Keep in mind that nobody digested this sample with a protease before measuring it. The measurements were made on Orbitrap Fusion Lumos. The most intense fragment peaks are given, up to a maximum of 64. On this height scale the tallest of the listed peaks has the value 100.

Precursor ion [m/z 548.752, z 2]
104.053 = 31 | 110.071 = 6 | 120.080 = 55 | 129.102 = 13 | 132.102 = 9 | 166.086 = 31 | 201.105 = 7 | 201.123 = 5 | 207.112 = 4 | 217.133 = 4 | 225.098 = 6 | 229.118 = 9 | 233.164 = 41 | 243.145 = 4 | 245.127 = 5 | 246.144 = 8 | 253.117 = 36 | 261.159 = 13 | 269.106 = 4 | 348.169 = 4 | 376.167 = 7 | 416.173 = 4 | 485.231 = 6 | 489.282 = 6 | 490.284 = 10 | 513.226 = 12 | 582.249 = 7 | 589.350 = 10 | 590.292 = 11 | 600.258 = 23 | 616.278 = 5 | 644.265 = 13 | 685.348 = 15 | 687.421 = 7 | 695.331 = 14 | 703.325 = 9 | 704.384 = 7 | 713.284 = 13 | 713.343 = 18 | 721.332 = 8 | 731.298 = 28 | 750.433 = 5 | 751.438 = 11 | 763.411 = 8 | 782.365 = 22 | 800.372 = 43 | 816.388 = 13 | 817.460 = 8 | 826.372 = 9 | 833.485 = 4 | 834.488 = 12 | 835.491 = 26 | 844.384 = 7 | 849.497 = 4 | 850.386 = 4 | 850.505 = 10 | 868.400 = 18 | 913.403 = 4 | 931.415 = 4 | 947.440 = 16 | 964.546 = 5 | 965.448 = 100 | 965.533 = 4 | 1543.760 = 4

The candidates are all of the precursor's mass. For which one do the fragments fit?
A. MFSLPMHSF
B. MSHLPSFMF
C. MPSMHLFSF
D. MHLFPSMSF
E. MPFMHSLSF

E. Matched b and y ions per candidate: 5 for A, 4 for B, 6 for C, 7 for D and 11 for E.

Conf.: confident, 99%
Assigned peaks:
  104.053 imm(M)
  110.071 imm(H)
  120.080 imm(F)
  166.086 y1+
  201.105 a2+
  201.123 int. SL
  217.133 int. PF-CO
  225.098 int. HS
  245.127 int. PF
  253.117 y2+
  269.106 int. MH
  376.167 b3+
  416.173 int. FMH
  513.226 int. PFMH
  590.292 y5+
  600.258 int. PFMHS
  644.265 b5+
  703.325 y6-H2O+
  713.284 b6-H2O+
  713.343 int. PFMHSL
  721.332 y6+
  731.298 b6+
  816.388 a7+
  826.372 b7-H2O+
  844.384 b7+
  850.386 y7-H2O+
  868.400 y7+
  913.403 b8-H2O+
  931.415 b8+
  947.440 y8-H2O+
  965.448 y8+